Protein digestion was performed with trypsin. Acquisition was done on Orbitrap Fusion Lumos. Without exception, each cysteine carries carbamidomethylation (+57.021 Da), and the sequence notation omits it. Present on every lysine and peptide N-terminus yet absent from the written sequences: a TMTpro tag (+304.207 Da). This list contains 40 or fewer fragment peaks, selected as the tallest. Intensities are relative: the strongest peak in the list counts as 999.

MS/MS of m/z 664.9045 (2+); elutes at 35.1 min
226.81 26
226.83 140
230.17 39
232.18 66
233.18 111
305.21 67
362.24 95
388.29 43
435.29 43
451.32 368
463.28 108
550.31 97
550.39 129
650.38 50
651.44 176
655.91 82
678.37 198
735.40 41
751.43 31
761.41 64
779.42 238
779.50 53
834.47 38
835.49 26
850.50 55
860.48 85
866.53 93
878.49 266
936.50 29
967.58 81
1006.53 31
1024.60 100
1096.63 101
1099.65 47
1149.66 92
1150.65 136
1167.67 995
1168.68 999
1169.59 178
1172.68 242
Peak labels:
451.32 y1+
550.39 y2+
651.44 y3+
779.50 y4+
866.53 y5+
967.58 y6+
362.24 b1+
463.28 b2+
550.31 b3+
678.37 b4+
779.42 b5+
878.49 b6+
761.41 b5-H2O+
860.48 b6-H2O+
435.29 a2+
650.38 a4+
751.43 a5+
850.50 a6+
655.91 prec-H2O++
305.21 whole tag
Top candidate: GTSQTVK 99%
Elemental formula: C45[13C]14H103N11[15N]4O18 | Calculated monoisotopic mass: 1327.7957 Da | Intensity explained: 41% | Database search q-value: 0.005 | Precursor neutral mass: 1327.794 Da | Termini: one end was not made by the enzyme